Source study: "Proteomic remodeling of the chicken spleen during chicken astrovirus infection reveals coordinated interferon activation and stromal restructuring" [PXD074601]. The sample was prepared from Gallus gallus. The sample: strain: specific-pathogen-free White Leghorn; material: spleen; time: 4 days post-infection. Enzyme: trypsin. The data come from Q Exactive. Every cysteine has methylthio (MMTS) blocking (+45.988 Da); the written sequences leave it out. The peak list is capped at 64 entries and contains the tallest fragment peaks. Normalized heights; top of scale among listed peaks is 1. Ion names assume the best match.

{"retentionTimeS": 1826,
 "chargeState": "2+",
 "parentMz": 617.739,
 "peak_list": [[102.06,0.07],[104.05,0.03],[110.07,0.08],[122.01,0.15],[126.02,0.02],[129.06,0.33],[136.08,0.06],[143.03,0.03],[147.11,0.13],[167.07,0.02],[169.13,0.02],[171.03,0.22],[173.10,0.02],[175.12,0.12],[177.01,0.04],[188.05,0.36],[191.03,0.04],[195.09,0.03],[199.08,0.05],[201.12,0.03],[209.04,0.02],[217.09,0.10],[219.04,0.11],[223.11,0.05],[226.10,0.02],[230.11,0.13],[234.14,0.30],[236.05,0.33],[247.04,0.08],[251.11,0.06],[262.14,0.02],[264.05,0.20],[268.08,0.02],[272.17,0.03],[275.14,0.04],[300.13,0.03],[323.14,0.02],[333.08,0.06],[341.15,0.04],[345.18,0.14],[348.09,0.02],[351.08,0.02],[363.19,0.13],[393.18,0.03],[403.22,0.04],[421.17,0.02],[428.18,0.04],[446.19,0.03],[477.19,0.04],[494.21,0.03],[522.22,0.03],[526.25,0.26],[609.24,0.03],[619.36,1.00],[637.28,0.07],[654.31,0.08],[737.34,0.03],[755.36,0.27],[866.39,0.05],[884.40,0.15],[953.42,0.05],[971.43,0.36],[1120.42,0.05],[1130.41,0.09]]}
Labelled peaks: Imm-E (102.06); Imm-Y (136.08); y1 (147.11); internal TQ (230.11); y2 (234.14); a2 (236.05); b2 (264.05); y3-18 (345.18); b3 (351.08); y3 (363.19); internal TQY (393.18); internal QYE (421.17); internal SETQ (446.19); internal ETQY (522.22); y4 (526.25); y5-17 (637.28); y5 (654.31); y6-18 (737.34); y6 (755.36); y7-18 (866.39); y7 (884.40); y8-18 (953.42); y8 (971.43); y9 (1120.42)
What it could be:
#1 NCSETQYESK | almost certain
Modifications: only the fixed ones | Elemental formula: C48H75N13O21S2 | Share of listed intensity explained: 46% | Species: Gallus gallus | Stretches of unproven order: none